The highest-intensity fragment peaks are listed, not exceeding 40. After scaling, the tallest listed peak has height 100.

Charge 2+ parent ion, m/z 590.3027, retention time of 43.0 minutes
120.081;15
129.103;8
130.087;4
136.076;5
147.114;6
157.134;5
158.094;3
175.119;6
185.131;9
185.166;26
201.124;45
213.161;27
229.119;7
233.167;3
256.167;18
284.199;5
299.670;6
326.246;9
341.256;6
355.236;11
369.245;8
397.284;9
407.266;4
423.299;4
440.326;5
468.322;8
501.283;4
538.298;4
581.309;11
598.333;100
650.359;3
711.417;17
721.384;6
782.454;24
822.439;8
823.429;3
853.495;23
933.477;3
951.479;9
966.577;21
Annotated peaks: 147.114 is y1 +K | 407.266 is y3 +FI | 650.359 is y5 +NE | 721.384 is y6 +A | 822.439 is y7 +T | 951.479 is y8 +E | 229.119 is b2 +DI | 129.103 is y1-18 | 130.087 is y1-17 | 933.477 is y8-18 | 201.124 is a2 | 120.081 is immonium F
Sequence: DIETANEFIK
Match confidence: near certain
Formula: C52H82N12O19 | Precursor mass error: +7.6 ppm | Explained intensity: 23% | Bond coverage: 6 of 9 | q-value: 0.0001 | Taxon: Saccharomyces cerevisiae | Stretches of unproven order: D1-I2, N6-E7, F8-I9
Probable second peptide in the scan: LVLAAIPPTQR [z=2] - 175.119 is y1 | 213.161 is b2 | 326.246 is b3 | 397.284 is b4 | 468.322 is b5 | 501.283 is y4 | 598.333 is y5 | 711.417 is y6 | 782.454 is y7 | 853.495 is y8 | 966.577 is y9

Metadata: Species sampled: Saccharomyces cerevisiae. Experimental condition: material: mitochondria; genotype: fmp40 deletion; method: Orbitrap Exploris 480, DDA positive mode. Protease used: trypsin. Fragmentation technique: HCD.